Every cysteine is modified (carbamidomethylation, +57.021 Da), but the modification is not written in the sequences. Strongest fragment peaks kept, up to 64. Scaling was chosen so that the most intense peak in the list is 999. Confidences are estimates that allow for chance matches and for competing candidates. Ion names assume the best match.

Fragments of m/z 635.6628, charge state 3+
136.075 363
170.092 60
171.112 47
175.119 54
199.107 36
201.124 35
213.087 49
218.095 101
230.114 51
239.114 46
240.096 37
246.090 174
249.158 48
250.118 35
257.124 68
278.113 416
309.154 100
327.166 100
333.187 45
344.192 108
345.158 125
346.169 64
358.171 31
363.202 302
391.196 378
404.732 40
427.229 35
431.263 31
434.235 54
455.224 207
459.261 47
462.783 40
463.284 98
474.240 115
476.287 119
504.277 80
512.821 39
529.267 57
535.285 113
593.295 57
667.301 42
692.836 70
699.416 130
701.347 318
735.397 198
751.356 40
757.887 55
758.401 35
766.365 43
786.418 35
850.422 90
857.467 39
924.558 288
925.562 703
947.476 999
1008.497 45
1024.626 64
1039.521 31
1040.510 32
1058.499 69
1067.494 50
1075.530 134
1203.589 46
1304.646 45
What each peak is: 947.476 is y9 | 278.113 is b3 | 391.196 is b4 | 136.075 is imm. Y | 701.347 is y13++ | 363.202 is a4 | 455.224 is int. PTQQ | 735.397 is y7 | 1075.530 is y10 | 476.287 is a5 | 474.240 is y9++ | 535.285 is y5 | 309.154 is int. PTQ-H2O | 327.166 is int. PTQ | 850.422 is y8 | 504.277 is b5 | 692.836 is y13-NH3++ | 1058.499 is y10-NH3 | 257.124 is int. QQ | 529.267 is y10-H2O++ | 593.295 is y11-H2O++ | 757.887 is y14++ | 175.119 is y1 | 434.235 is y4 | 230.114 is int. TQ | 213.087 is int. PD | 171.112 is int. PT-CO | 1203.589 is y11 | 1304.646 is y12 | 333.187 is y3 | 667.301 is int. PTQQPD | 199.107 is int. PT | 201.124 is int. VT | 250.118 is a3 | 358.171 is int. TQQ
ID: GGYIIPTQQPDVTTTASR (0.99)
Mods: none; Formula: C82H133N23O29; Monoisotopic mass: 1903.9640 Da; Bonds covered: 13 of 17; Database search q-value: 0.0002; From protein: Sucrase-isomaltase, intestinal (Sis, F8VQM5); Location: 783-800; Neutral mass: 1903.967 Da; Order taken from the database: G1-Y3, V12-T13, A16-S17

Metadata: Experimental condition: strain: C57BL/6J; material: feces; treatment: 20% casein protein diet. The protease here was trypsin. Instrument used: Q Exactive HF. Fragmentation used: HCD.